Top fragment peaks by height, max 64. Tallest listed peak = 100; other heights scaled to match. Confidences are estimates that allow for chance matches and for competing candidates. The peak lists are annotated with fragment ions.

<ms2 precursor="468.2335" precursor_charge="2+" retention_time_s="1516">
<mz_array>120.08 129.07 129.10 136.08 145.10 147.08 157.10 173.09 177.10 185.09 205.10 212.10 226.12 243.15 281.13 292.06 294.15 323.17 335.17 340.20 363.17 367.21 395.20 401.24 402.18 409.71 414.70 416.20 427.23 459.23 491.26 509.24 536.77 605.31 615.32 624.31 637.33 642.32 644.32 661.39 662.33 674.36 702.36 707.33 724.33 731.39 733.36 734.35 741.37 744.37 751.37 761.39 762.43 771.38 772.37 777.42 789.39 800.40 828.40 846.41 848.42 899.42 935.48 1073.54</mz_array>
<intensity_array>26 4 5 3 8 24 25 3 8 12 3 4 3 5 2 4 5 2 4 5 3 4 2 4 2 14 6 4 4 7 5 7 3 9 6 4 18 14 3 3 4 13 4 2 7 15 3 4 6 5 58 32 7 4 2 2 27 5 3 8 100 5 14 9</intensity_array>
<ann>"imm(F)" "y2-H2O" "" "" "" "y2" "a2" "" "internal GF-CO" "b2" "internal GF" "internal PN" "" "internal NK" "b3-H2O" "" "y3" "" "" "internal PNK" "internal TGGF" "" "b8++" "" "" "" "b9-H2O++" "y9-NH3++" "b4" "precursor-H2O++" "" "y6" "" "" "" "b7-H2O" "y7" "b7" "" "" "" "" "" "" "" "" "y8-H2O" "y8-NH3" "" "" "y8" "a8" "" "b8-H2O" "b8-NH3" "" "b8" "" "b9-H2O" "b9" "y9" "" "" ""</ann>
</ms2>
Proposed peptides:
1. SPNKTGGFGA, 99%
Modified residues: none
Formula: C40H62N12O14
Calculated mass: 934.4508 Da
Mass error: +1.7 ppm
Matched intensity: 71%
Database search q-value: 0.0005
Protein: Nuclear pore complex protein Nup214 (NUP214, P35658)
Residues: 1963-1972
Protein's organism: Homo sapiens

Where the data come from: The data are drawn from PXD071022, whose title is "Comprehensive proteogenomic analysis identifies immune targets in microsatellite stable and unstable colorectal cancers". In terms of species, the sample is from Homo sapiens. Experimental condition: material: primary tumor tissue (colon); clinical group: colorectal adenocarcinoma; extract: HLA class I peptides (W6/32 immunoprecipitation). These are peptides measured without any protease digest. Recorded on Orbitrap Ascend.